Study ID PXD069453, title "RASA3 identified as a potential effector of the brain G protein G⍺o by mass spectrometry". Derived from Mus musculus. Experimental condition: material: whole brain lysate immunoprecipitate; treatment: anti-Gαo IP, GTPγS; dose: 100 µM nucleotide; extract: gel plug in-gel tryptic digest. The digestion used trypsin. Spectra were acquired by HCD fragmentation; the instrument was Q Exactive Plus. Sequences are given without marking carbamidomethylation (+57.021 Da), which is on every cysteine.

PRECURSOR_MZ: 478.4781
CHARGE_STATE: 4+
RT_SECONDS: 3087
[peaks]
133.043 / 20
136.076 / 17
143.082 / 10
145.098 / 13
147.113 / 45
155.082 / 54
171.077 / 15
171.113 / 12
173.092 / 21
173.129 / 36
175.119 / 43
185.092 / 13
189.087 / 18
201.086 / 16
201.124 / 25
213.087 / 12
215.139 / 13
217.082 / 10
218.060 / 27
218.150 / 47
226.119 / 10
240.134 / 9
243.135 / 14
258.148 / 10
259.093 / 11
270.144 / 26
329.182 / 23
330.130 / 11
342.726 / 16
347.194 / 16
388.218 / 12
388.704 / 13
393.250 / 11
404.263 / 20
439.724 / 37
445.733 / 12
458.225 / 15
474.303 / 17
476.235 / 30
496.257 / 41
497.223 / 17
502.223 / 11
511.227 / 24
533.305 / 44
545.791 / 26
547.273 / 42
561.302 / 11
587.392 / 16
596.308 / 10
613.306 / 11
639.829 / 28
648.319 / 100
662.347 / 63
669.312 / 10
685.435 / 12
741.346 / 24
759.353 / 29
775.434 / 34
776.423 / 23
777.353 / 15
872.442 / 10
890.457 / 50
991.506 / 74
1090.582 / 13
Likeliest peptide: KKM(+15.99)EDGVGCLETAEEAK
Certainty: 0.99
PTMs: oxidation on M3; Intensity explained: 30%; Bonds covered: 7 of 16; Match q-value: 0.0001; From protein: Myosin-9 (Myh9, Q8VDD5); Protein positions: 1371-1387; Observed mass: 1909.883 Da; Order not fixed by the main ion series: K1-C9, L10-E11
Fragment annotation:
y1 147.113
y2 218.150
y3 347.194
y4 476.235
y5 547.273
y6 648.319
b9^2 511.227
y2-NH3 201.124
y3-H2O 329.182
y4-H2O 458.225
y7-H2O 759.353
y8-H2O 872.442
b9-H2O^2 502.223
internal AEE 330.130
immonium C(cam) 133.043
Likely co-fragmented peptide: GPSTVTDLEETKR/3 at m/z 478.25, with b2 155.082, y1 175.119, y3 404.263, y4 533.305, y5 662.347, y6 775.434, y7 890.457, y8 991.506